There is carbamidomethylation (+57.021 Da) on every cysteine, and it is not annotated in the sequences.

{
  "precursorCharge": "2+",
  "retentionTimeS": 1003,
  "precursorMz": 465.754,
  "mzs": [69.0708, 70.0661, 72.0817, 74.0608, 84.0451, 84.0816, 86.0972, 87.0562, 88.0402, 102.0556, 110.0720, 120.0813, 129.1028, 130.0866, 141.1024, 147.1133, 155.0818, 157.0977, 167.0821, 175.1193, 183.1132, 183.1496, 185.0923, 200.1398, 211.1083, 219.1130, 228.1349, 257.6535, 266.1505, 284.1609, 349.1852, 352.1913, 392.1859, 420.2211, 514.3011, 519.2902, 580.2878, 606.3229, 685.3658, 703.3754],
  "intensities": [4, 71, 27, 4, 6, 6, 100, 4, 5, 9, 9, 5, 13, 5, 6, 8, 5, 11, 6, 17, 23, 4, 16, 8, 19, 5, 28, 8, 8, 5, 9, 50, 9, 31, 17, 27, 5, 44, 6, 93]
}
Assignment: INPSVASSR
Confidence: 0.99
Modifications: none
Molecular formula: C38H67N13O14
Theoretical neutral mass: 929.4930 Da
Intensity explained: 79%
Cleavages seen: 6 of 8
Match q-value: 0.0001
Measured neutral mass: 929.493 Da
Stretches of unproven order: I1-N2
Ions assigned: 70.0661 -> imm. P, 72.0817 -> imm. V, 86.0972 -> imm. L/I, 87.0562 -> imm. N, 157.0977 -> internal-PS-CO, 167.0821 -> internal-PS-H2O, 175.1193 -> y1, 185.0923 -> internal-PS, 200.1398 -> a2, 211.1083 -> b2-NH3, 228.1349 -> b2, 266.1505 -> internal-PSV-H2O, 284.1609 -> internal-PSV, 349.1852 -> y3, 352.1913 -> y7 2+, 420.2211 -> y4, 519.2902 -> y5, 606.3229 -> y6, 685.3658 -> y7-H2O, 703.3754 -> y7

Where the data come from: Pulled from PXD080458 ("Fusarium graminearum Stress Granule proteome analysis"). The sample was prepared from Fusarium graminearum. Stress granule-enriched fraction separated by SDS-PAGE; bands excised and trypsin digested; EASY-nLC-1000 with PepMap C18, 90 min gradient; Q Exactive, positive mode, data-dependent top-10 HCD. The sample: extract: stress granule-enriched fraction. Proteolysis: trypsin. These spectra were measured on Q Exactive.